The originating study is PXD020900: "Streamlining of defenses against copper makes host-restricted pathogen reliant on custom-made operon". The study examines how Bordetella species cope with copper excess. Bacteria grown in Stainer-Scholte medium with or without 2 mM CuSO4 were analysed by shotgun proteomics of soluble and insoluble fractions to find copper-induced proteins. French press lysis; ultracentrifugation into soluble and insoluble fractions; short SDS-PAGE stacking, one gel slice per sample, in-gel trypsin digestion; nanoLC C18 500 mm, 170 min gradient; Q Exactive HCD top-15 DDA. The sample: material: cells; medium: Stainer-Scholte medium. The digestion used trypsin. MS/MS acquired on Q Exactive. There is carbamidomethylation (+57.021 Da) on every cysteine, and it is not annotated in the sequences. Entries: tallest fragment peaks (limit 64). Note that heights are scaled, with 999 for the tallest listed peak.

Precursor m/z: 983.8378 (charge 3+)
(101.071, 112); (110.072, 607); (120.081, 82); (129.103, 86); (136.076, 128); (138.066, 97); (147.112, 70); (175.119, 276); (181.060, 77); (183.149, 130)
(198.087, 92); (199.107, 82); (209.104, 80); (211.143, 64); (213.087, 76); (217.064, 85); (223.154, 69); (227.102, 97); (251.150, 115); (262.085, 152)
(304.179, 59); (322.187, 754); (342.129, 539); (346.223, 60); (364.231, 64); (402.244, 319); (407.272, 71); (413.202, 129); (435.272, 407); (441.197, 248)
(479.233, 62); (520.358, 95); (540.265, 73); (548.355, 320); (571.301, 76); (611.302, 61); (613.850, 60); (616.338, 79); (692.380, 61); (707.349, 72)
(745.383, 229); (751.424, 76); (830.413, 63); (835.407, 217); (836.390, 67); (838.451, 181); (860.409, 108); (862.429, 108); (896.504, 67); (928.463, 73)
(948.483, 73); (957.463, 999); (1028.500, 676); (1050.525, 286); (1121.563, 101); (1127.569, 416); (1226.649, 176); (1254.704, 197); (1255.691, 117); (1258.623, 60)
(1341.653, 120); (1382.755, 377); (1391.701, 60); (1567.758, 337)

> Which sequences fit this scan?
1. LAHILPNHSTGIQPEDVVAPDEVDQVR | 0.99

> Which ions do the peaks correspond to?
101.071 → Imm-Q
110.072 → Imm-H
175.119 → y1
183.149 → internal LP-CO
199.107 → internal PE-CO
209.104 → internal AH
211.143 → internal LP
213.087 → internal PD
223.154 → internal HI-CO
227.102 → internal PE
251.150 → internal HI
304.179 → b3-H2O
322.187 → b3
342.129 → internal PED
364.231 → internal HIL
402.244 → y3
435.272 → b4
441.197 → internal PEDV
479.233 → y8++
520.358 → a5
540.265 → internal PEDVV
548.355 → b5
571.301 → b11++
611.302 → internal PEDVVA
616.338 → y5
745.383 → y6
860.409 → y7
862.429 → b16++
896.504 → b8
957.463 → y8
1028.500 → y9
1127.569 → y10
1226.649 → y11
1254.704 → b12
1341.653 → y12
1382.755 → b13
1567.758 → y14
Probably mixed in: M(ox)NTNTPAHPPEGAPLSEATQAALASAEHAPDSPGATHIR [z=4] - b2 262.085, y7 751.424, y8 838.451, y10 1050.525, y11 1121.563, y12 1258.623